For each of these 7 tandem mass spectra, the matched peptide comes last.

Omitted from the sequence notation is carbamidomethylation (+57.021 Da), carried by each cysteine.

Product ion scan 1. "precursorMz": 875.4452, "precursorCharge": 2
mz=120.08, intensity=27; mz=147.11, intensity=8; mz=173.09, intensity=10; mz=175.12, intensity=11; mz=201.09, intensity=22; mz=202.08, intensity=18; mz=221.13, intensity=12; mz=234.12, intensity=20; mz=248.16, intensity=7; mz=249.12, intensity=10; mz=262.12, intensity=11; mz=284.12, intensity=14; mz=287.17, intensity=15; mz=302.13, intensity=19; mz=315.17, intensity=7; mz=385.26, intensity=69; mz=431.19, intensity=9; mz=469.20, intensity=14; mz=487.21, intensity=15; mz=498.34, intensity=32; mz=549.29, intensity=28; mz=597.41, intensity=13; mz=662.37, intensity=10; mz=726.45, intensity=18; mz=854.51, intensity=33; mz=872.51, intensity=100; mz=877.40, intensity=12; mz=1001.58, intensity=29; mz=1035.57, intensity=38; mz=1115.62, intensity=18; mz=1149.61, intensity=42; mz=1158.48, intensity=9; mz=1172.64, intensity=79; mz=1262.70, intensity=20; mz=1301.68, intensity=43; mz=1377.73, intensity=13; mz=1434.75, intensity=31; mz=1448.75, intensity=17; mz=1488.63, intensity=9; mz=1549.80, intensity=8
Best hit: AETFEGNFQEVLPLR - 99%
Modifications: none; Mass error: +1.4 ppm; Bonds covered: 12 of 14; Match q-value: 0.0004; Neutral mass: 1748.876 Da
Peak annotations:
mz=120.08, intensity=27, ion=imm(F); mz=147.11, intensity=8, ion=none; mz=173.09, intensity=10, ion=a2; mz=175.12, intensity=11, ion=y1; mz=201.09, intensity=22, ion=b2; mz=202.08, intensity=18, ion=none; mz=221.13, intensity=12, ion=int(TF-CO); mz=234.12, intensity=20, ion=int(NF-CO); mz=248.16, intensity=7, ion=none; mz=249.12, intensity=10, ion=int(TF); mz=262.12, intensity=11, ion=int(NF); mz=284.12, intensity=14, ion=b3-H2O; mz=287.17, intensity=15, ion=none; mz=302.13, intensity=19, ion=b3; mz=315.17, intensity=7, ion=none; mz=385.26, intensity=69, ion=y3; mz=431.19, intensity=9, ion=b4-H2O; mz=469.20, intensity=14, ion=none; mz=487.21, intensity=15, ion=none; mz=498.34, intensity=32, ion=y4; mz=549.29, intensity=28, ion=none; mz=597.41, intensity=13, ion=y5; mz=662.37, intensity=10, ion=none; mz=726.45, intensity=18, ion=y6; mz=854.51, intensity=33, ion=y7; mz=872.51, intensity=100, ion=none; mz=877.40, intensity=12, ion=none; mz=1001.58, intensity=29, ion=y8; mz=1035.57, intensity=38, ion=none; mz=1115.62, intensity=18, ion=y9; mz=1149.61, intensity=42, ion=none; mz=1158.48, intensity=9, ion=none; mz=1172.64, intensity=79, ion=y10; mz=1262.70, intensity=20, ion=none; mz=1301.68, intensity=43, ion=y11; mz=1377.73, intensity=13, ion=none; mz=1434.75, intensity=31, ion=none; mz=1448.75, intensity=17, ion=y12; mz=1488.63, intensity=9, ion=none; mz=1549.80, intensity=8, ion=y13

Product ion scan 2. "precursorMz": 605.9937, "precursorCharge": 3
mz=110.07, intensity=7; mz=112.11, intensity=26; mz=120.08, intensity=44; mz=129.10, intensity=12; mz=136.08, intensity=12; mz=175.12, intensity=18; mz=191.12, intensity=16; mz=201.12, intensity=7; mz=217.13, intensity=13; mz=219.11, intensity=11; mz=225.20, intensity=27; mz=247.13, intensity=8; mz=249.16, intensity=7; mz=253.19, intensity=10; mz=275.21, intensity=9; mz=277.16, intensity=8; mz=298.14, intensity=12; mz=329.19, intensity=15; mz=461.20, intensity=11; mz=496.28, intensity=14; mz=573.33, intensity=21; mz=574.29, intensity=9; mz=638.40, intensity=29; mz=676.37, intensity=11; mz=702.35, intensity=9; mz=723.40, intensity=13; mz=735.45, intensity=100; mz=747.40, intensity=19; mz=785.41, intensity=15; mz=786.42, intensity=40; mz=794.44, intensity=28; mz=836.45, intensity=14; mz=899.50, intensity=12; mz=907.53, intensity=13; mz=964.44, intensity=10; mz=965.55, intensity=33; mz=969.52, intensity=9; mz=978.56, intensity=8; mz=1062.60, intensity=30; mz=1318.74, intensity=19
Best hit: AFTATEILSM[Oxidation]PPLVPGR - 90%
Modifications: oxidation on M10; Mass error: -0.4 ppm; Bonds covered: 6 of 16; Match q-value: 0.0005; Neutral mass: 1814.959 Da
Peak annotations:
mz=110.07, intensity=7, ion=none; mz=112.11, intensity=26, ion=none; mz=120.08, intensity=44, ion=imm(F); mz=129.10, intensity=12, ion=none; mz=136.08, intensity=12, ion=none; mz=175.12, intensity=18, ion=y1; mz=191.12, intensity=16, ion=a2; mz=201.12, intensity=7, ion=none; mz=217.13, intensity=13, ion=none; mz=219.11, intensity=11, ion=b2; mz=225.20, intensity=27, ion=none; mz=247.13, intensity=8, ion=none; mz=249.16, intensity=7, ion=none; mz=253.19, intensity=10, ion=none; mz=275.21, intensity=9, ion=none; mz=277.16, intensity=8, ion=none; mz=298.14, intensity=12, ion=none; mz=329.19, intensity=15, ion=y3; mz=461.20, intensity=11, ion=none; mz=496.28, intensity=14, ion=none; mz=573.33, intensity=21, ion=none; mz=574.29, intensity=9, ion=none; mz=638.40, intensity=29, ion=y6; mz=676.37, intensity=11, ion=none; mz=702.35, intensity=9, ion=none; mz=723.40, intensity=13, ion=none; mz=735.45, intensity=100, ion=y7; mz=747.40, intensity=19, ion=none; mz=785.41, intensity=15, ion=none; mz=786.42, intensity=40, ion=none; mz=794.44, intensity=28, ion=none; mz=836.45, intensity=14, ion=none; mz=899.50, intensity=12, ion=none; mz=907.53, intensity=13, ion=none; mz=964.44, intensity=10, ion=none; mz=965.55, intensity=33, ion=none; mz=969.52, intensity=9, ion=y9; mz=978.56, intensity=8, ion=none; mz=1062.60, intensity=30, ion=none; mz=1318.74, intensity=19, ion=none

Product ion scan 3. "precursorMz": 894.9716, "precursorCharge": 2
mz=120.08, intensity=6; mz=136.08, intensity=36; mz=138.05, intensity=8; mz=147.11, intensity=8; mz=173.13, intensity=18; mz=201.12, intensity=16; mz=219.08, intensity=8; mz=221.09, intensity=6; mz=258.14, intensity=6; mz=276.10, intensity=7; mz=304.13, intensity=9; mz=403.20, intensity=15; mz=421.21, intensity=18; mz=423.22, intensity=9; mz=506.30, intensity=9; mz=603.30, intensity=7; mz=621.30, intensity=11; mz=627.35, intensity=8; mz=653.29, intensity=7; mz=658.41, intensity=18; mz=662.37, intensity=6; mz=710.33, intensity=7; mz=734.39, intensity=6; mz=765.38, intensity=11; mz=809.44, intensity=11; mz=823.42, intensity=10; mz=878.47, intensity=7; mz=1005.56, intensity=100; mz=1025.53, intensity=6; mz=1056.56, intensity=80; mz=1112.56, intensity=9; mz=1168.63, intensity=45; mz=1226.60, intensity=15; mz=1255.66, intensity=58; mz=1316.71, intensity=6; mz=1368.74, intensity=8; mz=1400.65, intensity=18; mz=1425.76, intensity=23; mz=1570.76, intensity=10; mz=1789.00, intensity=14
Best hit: SLYGLSYPVFTTVVDK - 99%
Modifications: none; Mass error: -3.3 ppm; Bonds covered: 9 of 15; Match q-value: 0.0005; Neutral mass: 1787.929 Da
Peak annotations:
mz=120.08, intensity=6, ion=imm(F); mz=136.08, intensity=36, ion=imm(Y); mz=138.05, intensity=8, ion=none; mz=147.11, intensity=8, ion=y1; mz=173.13, intensity=18, ion=a2; mz=201.12, intensity=16, ion=b2; mz=219.08, intensity=8, ion=none; mz=221.09, intensity=6, ion=int(YG); mz=258.14, intensity=6, ion=int(GLS); mz=276.10, intensity=7, ion=none; mz=304.13, intensity=9, ion=none; mz=403.20, intensity=15, ion=b4-H2O; mz=421.21, intensity=18, ion=b4; mz=423.22, intensity=9, ion=none; mz=506.30, intensity=9, ion=none; mz=603.30, intensity=7, ion=none; mz=621.30, intensity=11, ion=none; mz=627.35, intensity=8, ion=none; mz=653.29, intensity=7, ion=none; mz=658.41, intensity=18, ion=none; mz=662.37, intensity=6, ion=y6; mz=710.33, intensity=7, ion=none; mz=734.39, intensity=6, ion=none; mz=765.38, intensity=11, ion=none; mz=809.44, intensity=11, ion=y7; mz=823.42, intensity=10, ion=none; mz=878.47, intensity=7, ion=none; mz=1005.56, intensity=100, ion=y9; mz=1025.53, intensity=6, ion=none; mz=1056.56, intensity=80, ion=none; mz=1112.56, intensity=9, ion=none; mz=1168.63, intensity=45, ion=y10; mz=1226.60, intensity=15, ion=none; mz=1255.66, intensity=58, ion=y11; mz=1316.71, intensity=6, ion=none; mz=1368.74, intensity=8, ion=y12; mz=1400.65, intensity=18, ion=none; mz=1425.76, intensity=23, ion=y13; mz=1570.76, intensity=10, ion=none; mz=1789.00, intensity=14, ion=none

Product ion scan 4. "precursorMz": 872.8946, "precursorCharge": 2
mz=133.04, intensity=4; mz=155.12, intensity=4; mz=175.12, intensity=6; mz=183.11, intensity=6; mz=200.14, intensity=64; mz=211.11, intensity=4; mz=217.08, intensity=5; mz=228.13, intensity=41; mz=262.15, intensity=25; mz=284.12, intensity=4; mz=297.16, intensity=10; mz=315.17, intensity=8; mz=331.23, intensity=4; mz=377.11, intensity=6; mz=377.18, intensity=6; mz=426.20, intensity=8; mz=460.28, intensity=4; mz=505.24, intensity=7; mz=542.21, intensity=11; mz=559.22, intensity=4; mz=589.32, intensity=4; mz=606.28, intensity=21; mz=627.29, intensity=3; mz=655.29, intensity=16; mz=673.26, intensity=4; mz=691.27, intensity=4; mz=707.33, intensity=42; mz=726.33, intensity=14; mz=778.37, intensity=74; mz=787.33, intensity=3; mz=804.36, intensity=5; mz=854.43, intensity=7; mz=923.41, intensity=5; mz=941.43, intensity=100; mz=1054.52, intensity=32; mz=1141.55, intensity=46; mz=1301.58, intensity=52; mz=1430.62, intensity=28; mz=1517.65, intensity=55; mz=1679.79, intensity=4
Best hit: NLSECSLYATTQDSR - 99%
Modifications: only the fixed ones; Mass error: +0.7 ppm; Bonds covered: 13 of 14; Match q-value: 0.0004; Neutral mass: 1743.775 Da
Peak annotations:
mz=133.04, intensity=4, ion=imm(C(cam)); mz=155.12, intensity=4, ion=none; mz=175.12, intensity=6, ion=y1; mz=183.11, intensity=6, ion=none; mz=200.14, intensity=64, ion=a2; mz=211.11, intensity=4, ion=b2-NH3; mz=217.08, intensity=5, ion=int(SE); mz=228.13, intensity=41, ion=b2; mz=262.15, intensity=25, ion=y2; mz=284.12, intensity=4, ion=none; mz=297.16, intensity=10, ion=b3-H2O; mz=315.17, intensity=8, ion=b3; mz=331.23, intensity=4, ion=none; mz=377.11, intensity=6, ion=int(SEC); mz=377.18, intensity=6, ion=y3; mz=426.20, intensity=8, ion=b4-H2O; mz=460.28, intensity=4, ion=none; mz=505.24, intensity=7, ion=y4; mz=542.21, intensity=11, ion=none; mz=559.22, intensity=4, ion=none; mz=589.32, intensity=4, ion=none; mz=606.28, intensity=21, ion=y5; mz=627.29, intensity=3, ion=none; mz=655.29, intensity=16, ion=none; mz=673.26, intensity=4, ion=b6-H2O; mz=691.27, intensity=4, ion=b6; mz=707.33, intensity=42, ion=y6; mz=726.33, intensity=14, ion=none; mz=778.37, intensity=74, ion=y7; mz=787.33, intensity=3, ion=b7-NH3; mz=804.36, intensity=5, ion=b7; mz=854.43, intensity=7, ion=none; mz=923.41, intensity=5, ion=y8-H2O; mz=941.43, intensity=100, ion=y8; mz=1054.52, intensity=32, ion=y9; mz=1141.55, intensity=46, ion=y10; mz=1301.58, intensity=52, ion=y11; mz=1430.62, intensity=28, ion=y12; mz=1517.65, intensity=55, ion=y13; mz=1679.79, intensity=4, ion=none

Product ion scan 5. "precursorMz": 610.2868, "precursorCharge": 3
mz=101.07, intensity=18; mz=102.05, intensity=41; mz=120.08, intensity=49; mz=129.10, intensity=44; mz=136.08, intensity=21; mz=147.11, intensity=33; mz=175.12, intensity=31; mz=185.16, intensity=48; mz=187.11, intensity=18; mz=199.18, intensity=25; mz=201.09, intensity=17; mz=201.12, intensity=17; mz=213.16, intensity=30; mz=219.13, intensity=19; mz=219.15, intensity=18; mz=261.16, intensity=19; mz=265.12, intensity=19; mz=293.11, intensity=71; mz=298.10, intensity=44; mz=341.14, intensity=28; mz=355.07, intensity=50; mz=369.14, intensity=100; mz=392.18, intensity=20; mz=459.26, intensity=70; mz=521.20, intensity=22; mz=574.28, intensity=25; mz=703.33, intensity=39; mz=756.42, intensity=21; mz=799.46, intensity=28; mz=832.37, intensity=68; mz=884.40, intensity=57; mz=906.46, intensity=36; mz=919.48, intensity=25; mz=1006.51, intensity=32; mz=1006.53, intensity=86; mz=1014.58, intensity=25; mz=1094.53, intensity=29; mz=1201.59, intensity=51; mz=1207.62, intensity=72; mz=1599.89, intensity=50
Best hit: LPQDVSDEIEEDPTGGK - 90%
Modifications: none; Mass error: +0.6 ppm; Bonds covered: 7 of 16; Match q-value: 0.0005; Neutral mass: 1827.839 Da
Peak annotations:
mz=101.07, intensity=18, ion=imm(Q); mz=102.05, intensity=41, ion=imm(E); mz=120.08, intensity=49, ion=none; mz=129.10, intensity=44, ion=y1-H2O; mz=136.08, intensity=21, ion=none; mz=147.11, intensity=33, ion=y1; mz=175.12, intensity=31, ion=none; mz=185.16, intensity=48, ion=none; mz=187.11, intensity=18, ion=y2-NH3; mz=199.18, intensity=25, ion=none; mz=201.09, intensity=17, ion=none; mz=201.12, intensity=17, ion=none; mz=213.16, intensity=30, ion=none; mz=219.13, intensity=19, ion=none; mz=219.15, intensity=18, ion=none; mz=261.16, intensity=19, ion=y3; mz=265.12, intensity=19, ion=none; mz=293.11, intensity=71, ion=none; mz=298.10, intensity=44, ion=none; mz=341.14, intensity=28, ion=int(PQD); mz=355.07, intensity=50, ion=none; mz=369.14, intensity=100, ion=none; mz=392.18, intensity=20, ion=none; mz=459.26, intensity=70, ion=y5; mz=521.20, intensity=22, ion=none; mz=574.28, intensity=25, ion=y6; mz=703.33, intensity=39, ion=y7; mz=756.42, intensity=21, ion=none; mz=799.46, intensity=28, ion=none; mz=832.37, intensity=68, ion=y8; mz=884.40, intensity=57, ion=b8; mz=906.46, intensity=36, ion=none; mz=919.48, intensity=25, ion=none; mz=1006.51, intensity=32, ion=none; mz=1006.53, intensity=86, ion=none; mz=1014.58, intensity=25, ion=none; mz=1094.53, intensity=29, ion=none; mz=1201.59, intensity=51, ion=none; mz=1207.62, intensity=72, ion=none; mz=1599.89, intensity=50, ion=none

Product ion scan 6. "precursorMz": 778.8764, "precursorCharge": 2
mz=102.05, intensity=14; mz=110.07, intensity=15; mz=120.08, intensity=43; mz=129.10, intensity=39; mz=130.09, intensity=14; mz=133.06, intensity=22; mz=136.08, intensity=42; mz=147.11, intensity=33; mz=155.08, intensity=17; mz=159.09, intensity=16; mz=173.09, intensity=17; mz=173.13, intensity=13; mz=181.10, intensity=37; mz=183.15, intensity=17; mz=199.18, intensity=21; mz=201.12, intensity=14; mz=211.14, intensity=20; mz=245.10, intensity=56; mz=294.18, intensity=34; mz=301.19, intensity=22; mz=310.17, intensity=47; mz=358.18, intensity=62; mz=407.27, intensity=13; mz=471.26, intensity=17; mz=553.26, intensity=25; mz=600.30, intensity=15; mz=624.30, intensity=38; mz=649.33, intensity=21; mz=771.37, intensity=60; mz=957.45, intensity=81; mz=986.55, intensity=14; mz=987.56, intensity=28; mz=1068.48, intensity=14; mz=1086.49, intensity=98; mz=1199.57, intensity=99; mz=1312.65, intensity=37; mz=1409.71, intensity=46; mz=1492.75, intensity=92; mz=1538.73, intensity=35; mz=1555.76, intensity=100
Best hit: M[Oxidation]PLLEWFANEYK - 99%
Modifications: oxidation on M1; Mass error: +0.1 ppm; Bonds covered: 10 of 11; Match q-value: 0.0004; Neutral mass: 1555.738 Da
Peak annotations:
mz=102.05, intensity=14, ion=imm(E); mz=110.07, intensity=15, ion=none; mz=120.08, intensity=43, ion=imm(F); mz=129.10, intensity=39, ion=y1-H2O; mz=130.09, intensity=14, ion=y1-NH3; mz=133.06, intensity=22, ion=none; mz=136.08, intensity=42, ion=imm(Y); mz=147.11, intensity=33, ion=y1; mz=155.08, intensity=17, ion=none; mz=159.09, intensity=16, ion=imm(W); mz=173.09, intensity=17, ion=none; mz=173.13, intensity=13, ion=none; mz=181.10, intensity=37, ion=b2-CH4SO; mz=183.15, intensity=17, ion=int(PL-CO); mz=199.18, intensity=21, ion=none; mz=201.12, intensity=14, ion=none; mz=211.14, intensity=20, ion=int(PL); mz=245.10, intensity=56, ion=b2; mz=294.18, intensity=34, ion=b3-CH4SO; mz=301.19, intensity=22, ion=none; mz=310.17, intensity=47, ion=y2; mz=358.18, intensity=62, ion=b3; mz=407.27, intensity=13, ion=b4-CH4SO; mz=471.26, intensity=17, ion=b4; mz=553.26, intensity=25, ion=y4; mz=600.30, intensity=15, ion=b5; mz=624.30, intensity=38, ion=y5; mz=649.33, intensity=21, ion=none; mz=771.37, intensity=60, ion=y6; mz=957.45, intensity=81, ion=y7; mz=986.55, intensity=14, ion=none; mz=987.56, intensity=28, ion=none; mz=1068.48, intensity=14, ion=y8-H2O; mz=1086.49, intensity=98, ion=y8; mz=1199.57, intensity=99, ion=y9; mz=1312.65, intensity=37, ion=y10; mz=1409.71, intensity=46, ion=y11; mz=1492.75, intensity=92, ion=none; mz=1538.73, intensity=35, ion=none; mz=1555.76, intensity=100, ion=none

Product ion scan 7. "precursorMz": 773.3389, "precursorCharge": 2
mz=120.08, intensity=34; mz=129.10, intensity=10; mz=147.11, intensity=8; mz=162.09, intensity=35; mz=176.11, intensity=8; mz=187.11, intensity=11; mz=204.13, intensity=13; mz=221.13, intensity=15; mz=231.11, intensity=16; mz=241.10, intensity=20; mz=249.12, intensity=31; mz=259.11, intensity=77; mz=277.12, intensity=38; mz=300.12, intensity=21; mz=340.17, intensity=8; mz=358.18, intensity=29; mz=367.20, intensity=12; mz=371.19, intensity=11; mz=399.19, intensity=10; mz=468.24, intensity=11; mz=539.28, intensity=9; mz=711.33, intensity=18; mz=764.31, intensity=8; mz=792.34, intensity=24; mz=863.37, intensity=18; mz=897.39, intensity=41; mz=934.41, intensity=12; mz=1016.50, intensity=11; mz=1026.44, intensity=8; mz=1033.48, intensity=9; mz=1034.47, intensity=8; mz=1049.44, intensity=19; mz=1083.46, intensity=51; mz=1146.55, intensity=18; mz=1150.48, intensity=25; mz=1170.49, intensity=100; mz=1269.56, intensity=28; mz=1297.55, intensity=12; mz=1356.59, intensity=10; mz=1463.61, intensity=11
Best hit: FTFTDAAGSEENEK - 99%
Modifications: none; Mass error: +0.1 ppm; Bonds covered: 7 of 13; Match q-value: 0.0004; Neutral mass: 1544.663 Da
Peak annotations:
mz=120.08, intensity=34, ion=imm(F); mz=129.10, intensity=10, ion=y1-H2O; mz=147.11, intensity=8, ion=y1; mz=162.09, intensity=35, ion=none; mz=176.11, intensity=8, ion=none; mz=187.11, intensity=11, ion=none; mz=204.13, intensity=13, ion=none; mz=221.13, intensity=15, ion=a2; mz=231.11, intensity=16, ion=b2-H2O; mz=241.10, intensity=20, ion=none; mz=249.12, intensity=31, ion=b2; mz=259.11, intensity=77, ion=none; mz=277.12, intensity=38, ion=none; mz=300.12, intensity=21, ion=none; mz=340.17, intensity=8, ion=none; mz=358.18, intensity=29, ion=none; mz=367.20, intensity=12, ion=none; mz=371.19, intensity=11, ion=none; mz=399.19, intensity=10, ion=none; mz=468.24, intensity=11, ion=none; mz=539.28, intensity=9, ion=none; mz=711.33, intensity=18, ion=none; mz=764.31, intensity=8, ion=none; mz=792.34, intensity=24, ion=y7; mz=863.37, intensity=18, ion=y8; mz=897.39, intensity=41, ion=none; mz=934.41, intensity=12, ion=y9; mz=1016.50, intensity=11, ion=none; mz=1026.44, intensity=8, ion=none; mz=1033.48, intensity=9, ion=none; mz=1034.47, intensity=8, ion=none; mz=1049.44, intensity=19, ion=y10; mz=1083.46, intensity=51, ion=none; mz=1146.55, intensity=18, ion=none; mz=1150.48, intensity=25, ion=y11; mz=1170.49, intensity=100, ion=none; mz=1269.56, intensity=28, ion=none; mz=1297.55, intensity=12, ion=y12; mz=1356.59, intensity=10, ion=none; mz=1463.61, intensity=11, ion=none

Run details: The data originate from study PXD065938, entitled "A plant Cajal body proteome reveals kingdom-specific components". Species sampled: Nicotiana benthamiana. The digest was prepared with trypsin. Peaks come from MaxQuant's processed lists, in which most multiply charged fragments are given as 1+.